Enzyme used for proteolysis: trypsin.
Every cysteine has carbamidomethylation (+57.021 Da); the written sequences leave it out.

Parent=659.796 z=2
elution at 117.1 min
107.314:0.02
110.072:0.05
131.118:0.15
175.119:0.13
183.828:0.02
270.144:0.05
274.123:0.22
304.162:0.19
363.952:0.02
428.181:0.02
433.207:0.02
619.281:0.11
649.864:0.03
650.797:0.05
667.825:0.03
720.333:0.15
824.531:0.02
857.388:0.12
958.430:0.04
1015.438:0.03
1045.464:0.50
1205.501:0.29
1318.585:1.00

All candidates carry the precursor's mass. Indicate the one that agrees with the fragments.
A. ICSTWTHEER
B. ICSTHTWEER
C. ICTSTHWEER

Candidate B, ICSTHTWEER. The b and y ions that match come to 9 for A, 11 for B and 9 for C.

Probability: 0.99
Ion assignments:
y(1) 175.119
y(2) 304.162
y(3) 433.207
y(4) 619.281
y(5) 720.333
y(6) 857.388
y(7) 958.430
y(8) 1045.464
y(9) 1205.501
b(2) 274.123
b(8) 1015.438
precursor-H2O²⁺ 650.797
precursor 1318.585
imm. H 110.072